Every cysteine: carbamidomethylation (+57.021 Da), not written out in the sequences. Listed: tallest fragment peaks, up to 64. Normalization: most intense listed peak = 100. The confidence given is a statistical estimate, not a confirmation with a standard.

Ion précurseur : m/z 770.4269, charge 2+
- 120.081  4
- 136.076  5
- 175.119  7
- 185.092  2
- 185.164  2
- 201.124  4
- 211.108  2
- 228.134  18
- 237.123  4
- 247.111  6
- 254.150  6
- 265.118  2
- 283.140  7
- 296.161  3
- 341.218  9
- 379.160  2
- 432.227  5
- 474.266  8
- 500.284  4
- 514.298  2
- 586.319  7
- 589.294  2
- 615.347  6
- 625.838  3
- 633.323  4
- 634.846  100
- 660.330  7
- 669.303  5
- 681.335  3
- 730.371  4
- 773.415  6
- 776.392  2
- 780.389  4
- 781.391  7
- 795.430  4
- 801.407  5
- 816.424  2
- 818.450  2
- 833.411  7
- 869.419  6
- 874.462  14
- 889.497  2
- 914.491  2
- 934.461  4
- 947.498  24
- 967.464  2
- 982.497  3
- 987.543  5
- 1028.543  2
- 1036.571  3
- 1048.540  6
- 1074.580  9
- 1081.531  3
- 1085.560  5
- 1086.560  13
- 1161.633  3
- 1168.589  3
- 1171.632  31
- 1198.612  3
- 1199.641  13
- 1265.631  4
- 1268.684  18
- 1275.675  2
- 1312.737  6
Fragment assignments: y1 at 175.119, b2-17 at 211.108, b2 at 228.134, b3 at 341.218, y4 at 514.298, y5 at 615.347, y6 at 730.371, y7 at 801.407, y8 at 914.491, y10 at 1086.560, y11 at 1199.641, y12 at 1312.737
Rank 1: VQIIGN[+0.9840]LADTPELR - 55%; alternatively VQIIGNLADTPELR with an M+1 precursor - 5%

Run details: The sample is from Sordaria macrospora. Sample details: strain: R19027 (wild type); genotype: wild type; genome: PRJNA391581; material: mycelium; time: 7 days; medium: BMM liquid medium; method: trypsin digestion, pH 8. Peptides were generated by digestion with trypsin.